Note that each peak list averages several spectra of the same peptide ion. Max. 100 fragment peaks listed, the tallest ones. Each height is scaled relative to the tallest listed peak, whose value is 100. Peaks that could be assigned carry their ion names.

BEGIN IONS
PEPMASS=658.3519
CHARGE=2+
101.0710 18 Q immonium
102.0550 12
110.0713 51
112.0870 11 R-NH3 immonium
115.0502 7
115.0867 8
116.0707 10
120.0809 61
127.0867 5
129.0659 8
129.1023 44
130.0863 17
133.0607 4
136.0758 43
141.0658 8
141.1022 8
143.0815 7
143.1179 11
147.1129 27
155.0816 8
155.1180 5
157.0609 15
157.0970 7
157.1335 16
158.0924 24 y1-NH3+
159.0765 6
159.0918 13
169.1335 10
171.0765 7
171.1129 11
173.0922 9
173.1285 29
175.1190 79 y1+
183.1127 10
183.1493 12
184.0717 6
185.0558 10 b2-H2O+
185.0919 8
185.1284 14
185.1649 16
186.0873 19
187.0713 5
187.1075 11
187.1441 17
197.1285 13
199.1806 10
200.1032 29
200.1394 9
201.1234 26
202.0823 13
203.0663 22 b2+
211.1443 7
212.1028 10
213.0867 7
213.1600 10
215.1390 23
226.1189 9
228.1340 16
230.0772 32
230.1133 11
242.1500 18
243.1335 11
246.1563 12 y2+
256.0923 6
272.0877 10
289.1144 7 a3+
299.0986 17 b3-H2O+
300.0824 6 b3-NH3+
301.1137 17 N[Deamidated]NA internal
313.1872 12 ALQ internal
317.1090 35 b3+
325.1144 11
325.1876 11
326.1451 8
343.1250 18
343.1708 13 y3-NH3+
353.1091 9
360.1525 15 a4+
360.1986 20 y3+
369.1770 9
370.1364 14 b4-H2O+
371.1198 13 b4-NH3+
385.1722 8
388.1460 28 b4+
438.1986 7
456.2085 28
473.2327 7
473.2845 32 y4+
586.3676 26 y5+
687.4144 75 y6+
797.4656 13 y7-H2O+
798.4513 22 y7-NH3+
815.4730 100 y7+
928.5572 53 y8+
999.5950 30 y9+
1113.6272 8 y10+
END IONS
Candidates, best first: {"SN[Deamidated]NALQTIINAR": "likely", "SNN[Deamidated]ALQTIINAR": "long shot"}
From protein: Cytosine deaminase (codA, P25524)
Organism: Escherichia coli

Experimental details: This sample is of Escherichia coli origin. The fragments were produced by HCD.